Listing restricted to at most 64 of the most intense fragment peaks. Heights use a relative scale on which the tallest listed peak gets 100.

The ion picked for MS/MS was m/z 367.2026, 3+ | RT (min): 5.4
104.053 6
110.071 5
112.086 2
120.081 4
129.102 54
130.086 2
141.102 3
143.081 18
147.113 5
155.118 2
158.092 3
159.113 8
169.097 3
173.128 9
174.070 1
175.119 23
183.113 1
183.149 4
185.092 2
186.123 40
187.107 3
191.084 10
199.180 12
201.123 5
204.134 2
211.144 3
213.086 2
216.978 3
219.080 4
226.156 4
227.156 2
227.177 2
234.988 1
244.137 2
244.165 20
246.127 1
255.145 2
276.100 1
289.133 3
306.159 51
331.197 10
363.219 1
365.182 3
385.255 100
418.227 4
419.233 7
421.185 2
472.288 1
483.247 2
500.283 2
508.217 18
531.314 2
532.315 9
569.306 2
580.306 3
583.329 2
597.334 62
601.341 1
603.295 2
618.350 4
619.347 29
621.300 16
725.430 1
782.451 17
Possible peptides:
1. VSMGKPDPLR [0.99]
Modified residues: none
Molecular formula: C47H82N14O14S
Calculated mass: 1098.5856 Da
Precursor mass error: +0.4 ppm
Matched intensity: 38%
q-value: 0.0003
Neutral mass: 1098.586 Da
Order taken from the database: V1-S2, P8-L9
Assignments:
175.12  y1
385.26  y3
500.28  y4
597.33  y5
725.43  y6
363.22  y6^2
782.45  y7
187.11  b2
158.09  y1-NH3
580.31  y5-NH3
169.10  b2-H2O
159.11  a2
276.10  SMG internal
104.05  M immonium
112.09  R-NH3 immonium

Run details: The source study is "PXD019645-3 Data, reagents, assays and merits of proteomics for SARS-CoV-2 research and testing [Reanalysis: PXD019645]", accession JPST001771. Conditions of this sample: material: cells. Protease used: trypsin. What were the spectra measured on? Orbitrap Fusion Lumos.